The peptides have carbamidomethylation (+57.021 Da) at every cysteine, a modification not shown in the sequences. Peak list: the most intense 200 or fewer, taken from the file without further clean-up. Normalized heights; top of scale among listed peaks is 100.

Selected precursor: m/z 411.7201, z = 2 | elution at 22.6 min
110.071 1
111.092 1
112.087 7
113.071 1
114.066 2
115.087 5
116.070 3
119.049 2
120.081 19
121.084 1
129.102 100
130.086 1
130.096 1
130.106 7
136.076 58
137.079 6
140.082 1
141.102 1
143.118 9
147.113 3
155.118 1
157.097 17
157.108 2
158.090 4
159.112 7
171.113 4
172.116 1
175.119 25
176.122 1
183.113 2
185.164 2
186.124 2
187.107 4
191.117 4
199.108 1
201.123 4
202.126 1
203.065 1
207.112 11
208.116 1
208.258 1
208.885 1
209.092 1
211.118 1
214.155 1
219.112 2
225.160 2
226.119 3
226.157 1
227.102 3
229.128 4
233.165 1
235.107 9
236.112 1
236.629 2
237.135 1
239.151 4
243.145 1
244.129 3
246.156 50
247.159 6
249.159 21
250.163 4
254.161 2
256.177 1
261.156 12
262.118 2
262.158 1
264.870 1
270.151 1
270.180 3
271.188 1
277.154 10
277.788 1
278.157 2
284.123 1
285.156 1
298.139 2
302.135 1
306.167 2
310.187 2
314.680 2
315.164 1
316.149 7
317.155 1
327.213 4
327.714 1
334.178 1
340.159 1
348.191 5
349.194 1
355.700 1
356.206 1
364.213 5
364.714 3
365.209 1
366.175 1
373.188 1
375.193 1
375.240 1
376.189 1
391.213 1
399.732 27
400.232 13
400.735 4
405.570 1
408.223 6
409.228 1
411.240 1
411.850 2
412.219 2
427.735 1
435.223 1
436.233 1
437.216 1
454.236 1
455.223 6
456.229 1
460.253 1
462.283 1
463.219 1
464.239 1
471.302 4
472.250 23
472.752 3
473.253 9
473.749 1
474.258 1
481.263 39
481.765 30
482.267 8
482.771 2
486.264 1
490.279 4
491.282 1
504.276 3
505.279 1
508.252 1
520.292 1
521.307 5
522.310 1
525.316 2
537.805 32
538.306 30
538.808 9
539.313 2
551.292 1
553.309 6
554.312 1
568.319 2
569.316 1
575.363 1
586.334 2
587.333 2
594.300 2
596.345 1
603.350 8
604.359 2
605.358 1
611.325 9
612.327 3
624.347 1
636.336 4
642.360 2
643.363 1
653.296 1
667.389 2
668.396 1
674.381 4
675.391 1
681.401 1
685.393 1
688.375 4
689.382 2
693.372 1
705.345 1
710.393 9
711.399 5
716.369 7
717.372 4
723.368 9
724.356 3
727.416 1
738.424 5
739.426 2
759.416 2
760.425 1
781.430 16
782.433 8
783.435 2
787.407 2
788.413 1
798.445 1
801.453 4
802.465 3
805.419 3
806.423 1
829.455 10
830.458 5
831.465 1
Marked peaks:
m/z 147.11: y1
m/z 261.16: y2
m/z 408.22: y3
m/z 521.31: y4
m/z 636.34: y5
m/z 723.37: y6
m/z 187.11: b2
m/z 302.14: b3
m/z 129.10: y1-18
m/z 130.09: y1-17
m/z 243.15: y2-18
m/z 244.13: y2-17
m/z 504.28: y4-17
m/z 284.12: b3-18
m/z 159.11: a2
m/z 120.08: imm F
m/z 121.08: imm F+i
m/z 130.11: y1-18+i
m/z 262.16: y2+i
m/z 409.23: y3+i
m/z 505.28: y4-17+i
m/z 522.31: y4+i
Matches:
- VSDLFNK | 0.90
PTMs: none
Elemental formula: C37H59N9O12
Error: -3.2 ppm
Explained intensity: 19%
Measured neutral mass: 821.426 Da
Order taken from the database: none

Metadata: Protease used: trypsin. Acquisition details: instrument Q Exactive, fragmentation HCD.